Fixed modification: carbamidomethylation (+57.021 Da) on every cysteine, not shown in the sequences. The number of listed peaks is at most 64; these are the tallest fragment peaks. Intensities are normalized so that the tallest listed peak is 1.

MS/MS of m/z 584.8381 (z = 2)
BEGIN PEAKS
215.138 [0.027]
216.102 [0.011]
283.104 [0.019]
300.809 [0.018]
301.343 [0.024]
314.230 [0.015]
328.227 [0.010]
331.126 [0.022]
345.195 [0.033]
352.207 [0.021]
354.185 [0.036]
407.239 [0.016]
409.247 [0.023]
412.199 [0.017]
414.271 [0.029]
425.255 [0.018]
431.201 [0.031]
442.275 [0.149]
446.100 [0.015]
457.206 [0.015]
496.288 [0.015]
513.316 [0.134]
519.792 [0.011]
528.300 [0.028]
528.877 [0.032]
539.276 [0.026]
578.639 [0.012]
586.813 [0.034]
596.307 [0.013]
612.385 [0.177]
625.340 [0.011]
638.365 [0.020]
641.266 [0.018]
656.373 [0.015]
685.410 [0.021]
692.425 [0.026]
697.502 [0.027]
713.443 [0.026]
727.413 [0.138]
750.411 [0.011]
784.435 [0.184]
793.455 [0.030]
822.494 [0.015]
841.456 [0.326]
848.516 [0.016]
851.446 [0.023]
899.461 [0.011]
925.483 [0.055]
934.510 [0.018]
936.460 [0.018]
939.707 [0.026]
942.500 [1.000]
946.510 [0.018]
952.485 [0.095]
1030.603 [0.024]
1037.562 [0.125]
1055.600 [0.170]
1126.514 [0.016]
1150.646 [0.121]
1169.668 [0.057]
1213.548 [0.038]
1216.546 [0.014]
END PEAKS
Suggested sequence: ILTGGDVAPLGR (prob. 99%)
PTMs: none
Monoisotopic mass: 1167.6612 Da
Explained intensity: 70%
Backbone bonds with an ion: 7 of 11
Species: Phytophthora nicotianae
Observed mass: 1167.662 Da
Peptide ends: one end was not made by the enzyme
Peak annotations: 215.138: LT internal, 328.227: b3, 331.126: TGGD internal, 425.255: y4-17, 442.275: y4, 496.288: y5-17, 513.316: y5, 519.792: y11-17^2, 528.300: y11^2, 539.276: b6-18, 612.385: y6, 656.373: b7, 727.413: b8, 784.435: y8, 841.456: y9, 925.483: y10-17, 942.500: y10, 1037.562: y11-18, 1055.600: y11

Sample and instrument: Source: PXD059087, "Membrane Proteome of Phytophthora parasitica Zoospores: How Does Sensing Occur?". The material is from Phytophthora nicotianae. The study asks which membrane proteins of Phytophthora parasitica zoospores could mediate environmental sensing, and whether they are polarized between flagella and cell body. Flagella and cell bodies were separated by vortexing, enriched for membrane proteins, gel-fractionated into bands and analysed by label-free LC-MS/MS in four biological replicates per fraction. Experimental condition: material: zoospore flagella membrane fraction; time: zoospore stage; medium: V8 liquid medium, then 2% water agar for 7 days, zoospores released in water; extract: membrane-enriched (Mem-PER), SDS-PAGE gel band in-gel tryptic digest. The sample was digested using trypsin. Instrument = timsTOF Pro.